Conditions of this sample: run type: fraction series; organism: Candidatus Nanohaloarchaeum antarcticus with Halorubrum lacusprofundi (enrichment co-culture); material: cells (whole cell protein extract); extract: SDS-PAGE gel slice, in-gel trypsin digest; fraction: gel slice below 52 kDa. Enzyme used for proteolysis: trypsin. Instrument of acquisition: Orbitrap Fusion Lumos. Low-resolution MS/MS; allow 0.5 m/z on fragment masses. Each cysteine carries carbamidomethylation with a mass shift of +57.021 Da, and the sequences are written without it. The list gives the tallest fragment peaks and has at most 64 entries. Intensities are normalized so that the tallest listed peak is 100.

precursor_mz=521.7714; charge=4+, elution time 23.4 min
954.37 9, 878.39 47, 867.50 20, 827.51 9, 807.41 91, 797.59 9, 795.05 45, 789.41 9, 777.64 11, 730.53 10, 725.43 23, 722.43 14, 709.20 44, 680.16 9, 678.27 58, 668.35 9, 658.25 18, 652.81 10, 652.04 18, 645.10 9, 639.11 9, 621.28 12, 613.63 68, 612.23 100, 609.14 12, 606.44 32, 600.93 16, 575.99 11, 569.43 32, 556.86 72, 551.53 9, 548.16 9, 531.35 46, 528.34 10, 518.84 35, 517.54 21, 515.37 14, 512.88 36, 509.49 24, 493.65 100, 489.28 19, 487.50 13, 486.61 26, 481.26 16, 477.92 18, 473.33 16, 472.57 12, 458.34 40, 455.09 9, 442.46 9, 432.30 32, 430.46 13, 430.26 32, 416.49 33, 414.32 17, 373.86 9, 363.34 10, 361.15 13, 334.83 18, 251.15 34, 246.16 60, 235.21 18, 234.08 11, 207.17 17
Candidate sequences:
#1 LHKLDDHLGTASAGHVADAR [near certain, 99%]
Modified residues: none
Elemental formula: C88H142N30O29
Theoretical neutral mass: 2083.0559 Da
Measured neutral mass: 2083.056 Da
Residues the ladder does not order: L1-H2, L4-D5, A19-R20
Peak labels: y2 at 246.16, b2 at 251.15, y6 2+ at 334.83, y3 at 361.15, y7 2+ at 363.34, b7 2+ or b12 3+ at 430.26, y4 at 432.30, y9 2+ at 442.46, y10 2+ at 477.92, y15 3+ at 493.65, b9 2+ at 515.37, precursor-H2O 4+ at 517.54, b15 3+ at 518.84, y11 2+ at 528.34, y5 at 531.35, y12 2+ at 556.86, y17 3+ at 569.43, y18 3+ at 612.23, y13 2+ at 613.63, b12 2+ at 645.10, y6 at 668.35, b14 2+ at 709.20, b6 at 722.43, y7 at 725.43, b15 2+ at 777.64